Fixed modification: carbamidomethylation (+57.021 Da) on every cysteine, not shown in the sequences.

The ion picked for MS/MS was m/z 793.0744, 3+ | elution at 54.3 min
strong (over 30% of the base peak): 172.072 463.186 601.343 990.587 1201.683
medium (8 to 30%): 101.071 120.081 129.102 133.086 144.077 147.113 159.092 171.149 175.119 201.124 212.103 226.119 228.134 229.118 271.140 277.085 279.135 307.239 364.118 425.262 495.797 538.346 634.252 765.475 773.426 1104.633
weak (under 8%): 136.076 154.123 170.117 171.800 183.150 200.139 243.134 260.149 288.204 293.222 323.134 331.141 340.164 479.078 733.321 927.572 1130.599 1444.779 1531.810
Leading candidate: (carb)-QVSM(ox)EVISGWPNPQNLLHIR (confidence 90%)
Mods: carbamylation on the N-terminus and oxidation on M4 | Molecular formula: C104H165N31O31S | Calculated monoisotopic mass: 2376.2008 Da | Precursor error: +0.2 ppm | Matched intensity: 77% | Bond coverage: 14 of 19 | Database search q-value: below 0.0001 | Protein match: Glycosylated lysosomal membrane protein (Glmp, Q9JHJ3) | Location: 40-59 | Taxon: Mus musculus
What each peak is: 101.071 is imm(Q), 144.077 is a(1), 159.092 is imm(W), 172.072 is b(1), 175.119 is y(1), 200.139 is internal NL-CO, 201.124 is internal IS, 212.103 is internal PN, 226.119 is internal PQ, 228.134 is internal NL, 229.118 is internal EV, 271.140 is b(2), 277.085 is internal M(ox)E, 288.204 is y(2), 331.141 is internal SGW, 340.164 is b(3)-H2O, 364.118 is internal SM(ox)E, 425.262 is y(3), 463.186 is internal VSM(ox)E, 495.797 is y(8)^2, 538.346 is y(4), 601.343 is y(10)^2, 634.252 is b(5), 733.321 is b(6), 765.475 is y(6), 990.587 is y(8), 1104.633 is y(9), 1201.683 is y(10), 1444.779 is y(12), 1531.810 is y(13)

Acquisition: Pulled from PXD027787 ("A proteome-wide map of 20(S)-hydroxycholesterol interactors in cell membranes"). Source species: Mus musculus. Conditions of this sample: strain: NIH3T3; material: cell lysate; extract: biotinylated 20(S)-hydroxycholesterol probe pulldown. The digesting enzyme was trypsin. Fragmentation was carried out by HCD.